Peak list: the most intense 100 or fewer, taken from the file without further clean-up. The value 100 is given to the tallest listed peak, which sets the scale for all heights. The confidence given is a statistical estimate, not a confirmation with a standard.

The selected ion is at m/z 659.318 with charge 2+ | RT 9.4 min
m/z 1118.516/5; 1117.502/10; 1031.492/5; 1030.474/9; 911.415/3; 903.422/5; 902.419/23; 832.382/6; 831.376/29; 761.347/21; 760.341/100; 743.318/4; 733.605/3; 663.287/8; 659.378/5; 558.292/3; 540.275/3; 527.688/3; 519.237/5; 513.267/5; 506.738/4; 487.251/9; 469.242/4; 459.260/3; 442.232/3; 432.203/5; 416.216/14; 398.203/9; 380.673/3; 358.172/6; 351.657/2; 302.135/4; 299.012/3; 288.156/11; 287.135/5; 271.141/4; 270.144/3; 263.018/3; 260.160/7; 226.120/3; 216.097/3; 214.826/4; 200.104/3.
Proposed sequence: K[Lactyl]SQAAPGSSPC[Carbamidomethyl]R, more likely than not
Precursor neutral mass: 1316.621 Da
Peak identities: 200.104 int. QA; 216.097 int. SQ; 226.120 int. APG; 260.160 a2; 270.144 b2-H2O; 271.141 int. QAA; 287.135 int. SQA; 288.156 b2; 358.172 int. SQAA; 380.673 y7^2; 398.203 b3-H2O; 416.216 b3; 432.203 y3; 459.260 a4; 469.242 b4-H2O; 487.251 b4; 506.738 y10-H2O^2; 519.237 y4; 540.275 b5-H2O; 558.292 b5; 663.287 y6; 743.318 y7-NH3; 760.341 y7; 761.347 y7 iso1; 831.376 y8; 832.382 y8 iso1; 902.419 y9; 903.422 y9 iso1; 1030.474 y10; 1117.502 y11

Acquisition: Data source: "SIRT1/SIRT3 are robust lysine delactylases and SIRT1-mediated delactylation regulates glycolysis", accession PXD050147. Sample source (organism): Homo sapiens. Sample conditions: strain: HepG2; material: cells; health: hepatoblastoma; genotype: SIRT1 knockout; extract: lysine lactylation peptide enrichment (pan anti-Kla). The proteins underwent trypsin digestion. Run on Q Exactive HF, fragmented with HCD.